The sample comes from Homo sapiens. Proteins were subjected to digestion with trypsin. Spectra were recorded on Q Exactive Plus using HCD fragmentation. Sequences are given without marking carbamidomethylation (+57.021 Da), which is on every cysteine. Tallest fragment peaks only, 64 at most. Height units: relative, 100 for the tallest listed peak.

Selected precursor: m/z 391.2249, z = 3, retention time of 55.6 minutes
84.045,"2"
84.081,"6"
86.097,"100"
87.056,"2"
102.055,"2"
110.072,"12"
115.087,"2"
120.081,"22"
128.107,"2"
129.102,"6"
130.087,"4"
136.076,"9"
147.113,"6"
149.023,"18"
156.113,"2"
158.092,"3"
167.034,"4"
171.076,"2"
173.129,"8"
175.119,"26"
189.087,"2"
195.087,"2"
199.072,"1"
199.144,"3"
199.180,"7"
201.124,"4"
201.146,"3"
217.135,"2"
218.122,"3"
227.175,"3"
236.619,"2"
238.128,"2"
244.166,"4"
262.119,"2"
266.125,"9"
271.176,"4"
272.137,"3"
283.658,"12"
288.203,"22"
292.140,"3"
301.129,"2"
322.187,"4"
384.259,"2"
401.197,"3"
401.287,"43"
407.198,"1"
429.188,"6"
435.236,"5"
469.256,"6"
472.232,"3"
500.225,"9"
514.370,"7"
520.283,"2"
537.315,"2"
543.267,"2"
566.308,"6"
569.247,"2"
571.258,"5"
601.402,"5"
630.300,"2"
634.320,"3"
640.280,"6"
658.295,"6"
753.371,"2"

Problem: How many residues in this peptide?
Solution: Length: 11 residues.

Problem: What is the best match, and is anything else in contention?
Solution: AGHYAASIIIR - 0.99

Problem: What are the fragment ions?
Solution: 86.097 imm L/I, 110.072 imm H, 136.076 imm Y, 158.092 y1-NH3, 173.129 internal SI-CO, 175.119 y1, 195.087 internal GH, 199.180 internal II-CO, 201.124 internal SI, 201.146 y3^2, 227.175 internal II, 238.128 a3, 266.125 b3, 271.176 y2-NH3, 288.203 y2, 301.129 internal HY, 384.259 y3-NH3, 401.287 y3, 429.188 b4, 472.232 a5, 500.225 b5, 514.370 y4, 543.267 a6, 571.258 b6, 601.402 y5, 630.300 a7, 640.280 b7-H2O, 658.295 b7, 753.371 b8-H2O